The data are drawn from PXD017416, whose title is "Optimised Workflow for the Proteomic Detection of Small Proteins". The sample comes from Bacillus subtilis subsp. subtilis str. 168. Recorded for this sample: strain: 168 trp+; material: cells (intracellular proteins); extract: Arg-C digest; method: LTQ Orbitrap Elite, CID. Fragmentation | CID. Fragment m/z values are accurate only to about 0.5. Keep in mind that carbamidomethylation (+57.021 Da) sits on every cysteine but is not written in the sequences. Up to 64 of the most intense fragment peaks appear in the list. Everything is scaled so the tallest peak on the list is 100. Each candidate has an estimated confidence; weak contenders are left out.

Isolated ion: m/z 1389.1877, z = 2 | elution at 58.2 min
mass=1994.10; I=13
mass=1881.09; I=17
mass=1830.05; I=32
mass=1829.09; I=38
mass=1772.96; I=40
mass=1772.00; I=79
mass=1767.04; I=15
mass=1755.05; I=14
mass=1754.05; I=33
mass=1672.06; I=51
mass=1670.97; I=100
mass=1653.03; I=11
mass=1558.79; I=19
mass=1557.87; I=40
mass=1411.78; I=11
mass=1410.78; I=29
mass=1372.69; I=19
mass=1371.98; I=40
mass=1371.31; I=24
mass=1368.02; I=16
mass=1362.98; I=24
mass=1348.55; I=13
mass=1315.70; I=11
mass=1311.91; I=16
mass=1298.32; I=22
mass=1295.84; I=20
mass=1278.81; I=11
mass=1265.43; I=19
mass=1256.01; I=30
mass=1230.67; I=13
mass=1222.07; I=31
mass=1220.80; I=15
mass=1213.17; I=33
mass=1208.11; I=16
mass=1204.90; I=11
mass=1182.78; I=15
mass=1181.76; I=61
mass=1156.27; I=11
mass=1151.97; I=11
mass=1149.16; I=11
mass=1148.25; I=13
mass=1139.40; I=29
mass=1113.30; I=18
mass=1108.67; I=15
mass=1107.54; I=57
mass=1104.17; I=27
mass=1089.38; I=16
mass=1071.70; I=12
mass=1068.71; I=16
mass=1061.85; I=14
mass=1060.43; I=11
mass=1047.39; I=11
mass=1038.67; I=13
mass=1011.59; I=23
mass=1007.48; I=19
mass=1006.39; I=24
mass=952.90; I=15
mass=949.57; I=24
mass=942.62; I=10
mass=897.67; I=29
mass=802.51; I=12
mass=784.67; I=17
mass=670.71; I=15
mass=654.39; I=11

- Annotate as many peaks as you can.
  y9 at 949.57, y11 at 1107.54, y12 at 1220.80, y17 at 1767.04, y18 at 1881.09, y19 at 1994.10, b8 at 897.67, b9 at 1011.59, b10 at 1068.71, b11 at 1181.76, b12 at 1295.84, b13 at 1410.78, b14 at 1557.87, b15 at 1670.97, b16 at 1772.00, b17 at 1829.09, b22 2+ at 1148.25, b23 2+ at 1222.07, b24 2+ at 1265.43, b12-NH3 at 1278.81, b15-H2O at 1653.03, b16-H2O at 1754.05, y11 isotope at 1108.67, b11 isotope at 1182.78, b13 isotope at 1411.78, b14 isotope at 1558.79, b15 isotope at 1672.06, b16-H2O isotope at 1755.05, b16 isotope at 1772.96, b17 isotope at 1830.05

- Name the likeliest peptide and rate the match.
  RAVEQAELNGLNDFLTGPNAIAFSTE
Assignment confidence: 99%
Alternatives: -

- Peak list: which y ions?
  y9, y11, y12, y17, y18 and y19.

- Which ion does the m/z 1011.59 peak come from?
  The ion at m/z 1011.59 is b9, corresponding to the first 9 residues (RAVEQAELN), charge 1+.

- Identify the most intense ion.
  The ion b15 gives the peak at m/z 1670.97; it corresponds to the first 15 residues (RAVEQAELNGLNDFL), charge 1+.

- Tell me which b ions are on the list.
  b8, b9, b10, b11, b12, b13, b14, b15, b16, b17, b22, b23 and b24.